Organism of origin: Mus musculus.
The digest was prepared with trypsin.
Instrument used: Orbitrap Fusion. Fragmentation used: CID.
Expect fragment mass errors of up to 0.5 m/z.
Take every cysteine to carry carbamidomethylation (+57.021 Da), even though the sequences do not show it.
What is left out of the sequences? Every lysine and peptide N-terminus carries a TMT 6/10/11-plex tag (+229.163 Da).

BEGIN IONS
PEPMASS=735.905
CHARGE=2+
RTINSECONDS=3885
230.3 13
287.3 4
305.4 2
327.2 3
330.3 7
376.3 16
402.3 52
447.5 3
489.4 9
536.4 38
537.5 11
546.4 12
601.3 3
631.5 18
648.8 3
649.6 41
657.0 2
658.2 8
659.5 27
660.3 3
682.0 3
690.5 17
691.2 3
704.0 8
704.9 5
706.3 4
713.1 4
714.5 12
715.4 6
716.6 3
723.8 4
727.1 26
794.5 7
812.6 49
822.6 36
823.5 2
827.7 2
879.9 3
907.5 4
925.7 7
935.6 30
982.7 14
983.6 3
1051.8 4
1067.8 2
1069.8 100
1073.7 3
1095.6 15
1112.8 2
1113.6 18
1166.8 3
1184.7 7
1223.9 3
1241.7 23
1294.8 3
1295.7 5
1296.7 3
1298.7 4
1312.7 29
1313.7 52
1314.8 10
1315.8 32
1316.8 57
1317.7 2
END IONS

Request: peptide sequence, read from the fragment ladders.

Precursor (2+) at m/z 735.905: neutral mass 1469.795 Da.

y series (read from the C-terminus; start 19.018, water plus a proton):
y1 376.3: +357.3 = K(+229.16)
y2 536.4: +160.1 = C(+57.02)
y3 649.6: +113.2 = L/I
y4 812.6: +163.0 = Y
y5 925.7: +113.1 = L/I
y6 982.7: +57.0 = G
y7 1069.8: +87.1 = S
y8 1184.7: +114.9 = D
How far from the last y ion to MH+? 286.1 = G with the terminal +229.16

The b series is read from the N-terminus and starts from a proton (1.007):
b1 287.3: +286.3 = G with the terminal +229.16
b2 402.3: +115.0 = D
b3 489.4: +87.1 = S
b4 546.4: +57.0 = G
b5 659.5: +113.1 = L/I
b6 822.6: +163.1 = Y
b7 935.6: +113.0 = L/I
b8 1095.6: +160.0 = C(+57.02)
Last b ion to MH+ minus water: 357.2 = K(+229.16)

The matched peptide reads GDSGLYLCK and has a calculated mass of 1469.795 Da. The masses do not tell L from I, so that choice is not read from the ladders.

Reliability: secure
Labelled peaks: 287.3: b1, 376.3: y1, 402.3: b2, 489.4: b3, 536.4: y2, 537.5: y2+i, 546.4: b4, 631.5: y3-H2O or a5, 649.6: y3, 659.5: b5, 727.1: precursor-H2O(2+), 812.6: y4, 822.6: b6, 823.5: b6+i, 925.7: y5, 935.6: b7, 982.7: y6, 983.6: y6+i, 1051.8: y7-H2O, 1069.8: y7, 1095.6: b8, 1166.8: y8-H2O, 1184.7: y8